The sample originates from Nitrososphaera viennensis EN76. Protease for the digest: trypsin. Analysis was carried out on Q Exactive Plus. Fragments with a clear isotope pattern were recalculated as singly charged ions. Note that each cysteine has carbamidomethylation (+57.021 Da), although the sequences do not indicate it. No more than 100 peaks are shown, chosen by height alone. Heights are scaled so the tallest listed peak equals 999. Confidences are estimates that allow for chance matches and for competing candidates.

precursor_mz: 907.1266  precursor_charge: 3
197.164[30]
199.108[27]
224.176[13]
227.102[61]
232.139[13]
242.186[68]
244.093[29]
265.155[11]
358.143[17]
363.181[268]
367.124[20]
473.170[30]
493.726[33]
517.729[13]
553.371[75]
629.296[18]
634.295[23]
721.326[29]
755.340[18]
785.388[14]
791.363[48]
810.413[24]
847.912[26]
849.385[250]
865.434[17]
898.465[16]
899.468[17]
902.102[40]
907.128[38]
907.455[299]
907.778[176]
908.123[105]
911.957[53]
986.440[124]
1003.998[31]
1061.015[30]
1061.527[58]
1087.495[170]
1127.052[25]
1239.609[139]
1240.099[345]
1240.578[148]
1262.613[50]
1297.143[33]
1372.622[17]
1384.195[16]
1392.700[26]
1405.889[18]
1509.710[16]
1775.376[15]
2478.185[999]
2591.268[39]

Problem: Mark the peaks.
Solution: y2 = 232.14; y3 = 363.18; y6 = 634.30; y7 = 721.33; y9 = 849.39; y10 = 986.44; y10++ = 493.73; y11 = 1087.50; y13++ = 629.30; y14 = 1372.62; y15 = 1509.71; y15++ = 755.34; y21++ = 1061.02; y24 = 2478.19; y24++ = 1239.61; y25 = 2591.27; b2 = 242.19; b7 = 785.39; b8 = 898.47; y13-NH3 = 1240.58; b2-H2O = 224.18; parent+++ = 907.13; int. PE-CO = 199.11; int. PE = 227.10; int. PEM = 358.14; int. PEMD = 473.17; b8 M+1 = 899.47

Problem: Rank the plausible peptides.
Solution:
1) KLPEMDALKLAHDAVTHGASGVDMGR: 99%

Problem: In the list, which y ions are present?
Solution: y2, y3, y6, y7, y9, y10, y11, y13, y14, y15, y21, y24 and y25.

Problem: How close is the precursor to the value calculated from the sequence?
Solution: The mass error is -0.1 ppm, as the calculated m/z is 907.1267.

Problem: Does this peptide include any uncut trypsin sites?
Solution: 2 altogether: after K1 and K9.

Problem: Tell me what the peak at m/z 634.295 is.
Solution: That peak, m/z 634.295, is y6: the last 6 residues (GVDMGR), charge 1+.